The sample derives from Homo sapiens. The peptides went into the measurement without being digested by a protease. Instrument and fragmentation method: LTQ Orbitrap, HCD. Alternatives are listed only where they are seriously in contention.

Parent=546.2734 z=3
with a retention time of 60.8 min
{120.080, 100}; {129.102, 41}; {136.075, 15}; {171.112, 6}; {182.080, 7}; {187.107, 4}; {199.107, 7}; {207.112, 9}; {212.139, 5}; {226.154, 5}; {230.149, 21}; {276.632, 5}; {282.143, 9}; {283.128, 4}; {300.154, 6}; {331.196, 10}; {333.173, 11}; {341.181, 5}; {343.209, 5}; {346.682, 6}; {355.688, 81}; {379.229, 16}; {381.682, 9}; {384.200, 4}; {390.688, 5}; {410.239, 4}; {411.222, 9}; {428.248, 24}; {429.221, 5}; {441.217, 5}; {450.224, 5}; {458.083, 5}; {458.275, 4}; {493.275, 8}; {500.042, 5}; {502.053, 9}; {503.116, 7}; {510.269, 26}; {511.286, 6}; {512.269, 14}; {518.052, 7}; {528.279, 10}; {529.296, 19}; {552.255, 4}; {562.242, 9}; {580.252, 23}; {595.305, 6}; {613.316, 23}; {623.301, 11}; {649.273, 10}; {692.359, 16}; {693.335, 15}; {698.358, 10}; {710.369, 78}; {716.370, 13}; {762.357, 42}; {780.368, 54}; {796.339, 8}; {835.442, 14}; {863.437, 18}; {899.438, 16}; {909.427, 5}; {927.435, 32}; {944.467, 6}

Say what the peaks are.
120.08 imm F | 136.08 imm Y | 171.11 internal-PT-CO | 182.08 y1+ | 199.11 internal-PT | 212.14 internal-TK-H2O | 230.15 internal-TK | 282.14 internal-PTT-H2O | 283.13 y2+ | 300.15 internal-PTT | 331.20 internal-TTK | 346.68 y6-H2O++ | 355.69 y6++ | 381.68 b6-H2O++ | 390.69 b6++ | 411.22 y3+ | 428.25 internal-PTTK | 429.22 y7++ | 512.27 y4+ | 529.30 internal-PTTKT | 552.26 a4+ | 562.24 b4-H2O+ | 580.25 b4+ | 595.31 y5-H2O+ | 613.32 y5+ | 692.36 y6-H2O+ | 693.34 b5+ | 710.37 y6+ | 716.37 b6-CH4SO+ | 762.36 b6-H2O+ | 780.37 b6+ | 863.44 b7-CH4SO+ | 899.44 a7+ | 909.43 b7-H2O+ | 927.44 b7+ | 944.47 y8+

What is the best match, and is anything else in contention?
ERM[Oxidation]FLSFPTTKTY, firm

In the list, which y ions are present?
y1, y2, y3, y4, y5, y6, y7 and y8.

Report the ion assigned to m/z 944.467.
The peak at m/z 944.467 is the ion y8+, which here means the last 8 residues (SFPTTKTY), charge 1+.

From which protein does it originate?
Hemoglobin subunit alpha (HBA1, P69905), residues 31 to 43 (other genes whose proteins hold it: 1).